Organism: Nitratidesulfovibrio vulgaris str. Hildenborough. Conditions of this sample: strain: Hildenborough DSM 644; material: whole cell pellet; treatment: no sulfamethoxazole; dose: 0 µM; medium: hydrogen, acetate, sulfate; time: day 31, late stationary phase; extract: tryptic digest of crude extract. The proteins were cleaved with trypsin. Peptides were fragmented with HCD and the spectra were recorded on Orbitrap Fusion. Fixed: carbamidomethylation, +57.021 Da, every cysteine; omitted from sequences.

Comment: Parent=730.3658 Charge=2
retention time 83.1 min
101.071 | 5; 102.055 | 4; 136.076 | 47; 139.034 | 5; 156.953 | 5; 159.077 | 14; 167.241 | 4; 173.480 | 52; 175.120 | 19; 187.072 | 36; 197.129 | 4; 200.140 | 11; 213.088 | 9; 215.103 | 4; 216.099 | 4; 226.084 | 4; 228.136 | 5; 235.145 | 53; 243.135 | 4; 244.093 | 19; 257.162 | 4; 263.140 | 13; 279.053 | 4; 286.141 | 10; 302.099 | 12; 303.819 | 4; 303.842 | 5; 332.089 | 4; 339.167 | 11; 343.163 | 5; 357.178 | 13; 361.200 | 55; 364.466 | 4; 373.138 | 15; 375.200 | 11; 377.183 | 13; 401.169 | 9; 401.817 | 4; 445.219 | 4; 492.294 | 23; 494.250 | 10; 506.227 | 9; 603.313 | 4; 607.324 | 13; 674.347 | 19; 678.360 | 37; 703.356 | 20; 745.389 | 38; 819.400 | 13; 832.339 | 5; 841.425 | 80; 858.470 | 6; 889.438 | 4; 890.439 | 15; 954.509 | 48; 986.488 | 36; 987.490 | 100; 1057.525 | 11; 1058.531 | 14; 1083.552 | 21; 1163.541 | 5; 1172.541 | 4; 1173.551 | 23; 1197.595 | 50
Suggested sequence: YVNELYADVFAR [0.99]
Chemical formula: C68H98N16O20
Calculated mass: 1458.7143 Da
Mass error: +1.9 ppm
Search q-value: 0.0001
Protein match: NAD-dependent epimerase/dehydratase family protein (DVU_0319, Q72F95)
Residues: 170-181
Protein's organism: Nitratidesulfovibrio vulgaris
Measured neutral mass: 1458.717 Da
Residues the ladder does not order: Y1-V2, V9-A11
Interpreted peaks:
Imm-E	102.055
Imm-Y	136.076
y1	175.120
a2	235.145
b2	263.140
int(NEL-H2O)	339.167
int(VNE)	343.163
int(NEL)	357.178
b3	377.183
y4	492.294
b4	506.227
y5	607.324
y6	678.360
y7	841.425
y8	954.509
y9	1083.552
y10	1197.595
Likely co-fragmented peptide: DAVDAPWGAVDWR (2+), giving b2 187.072, b3 286.141, y2 361.200, b4 401.169, y6 703.356, y7 889.438, y8 986.488, y9 1057.525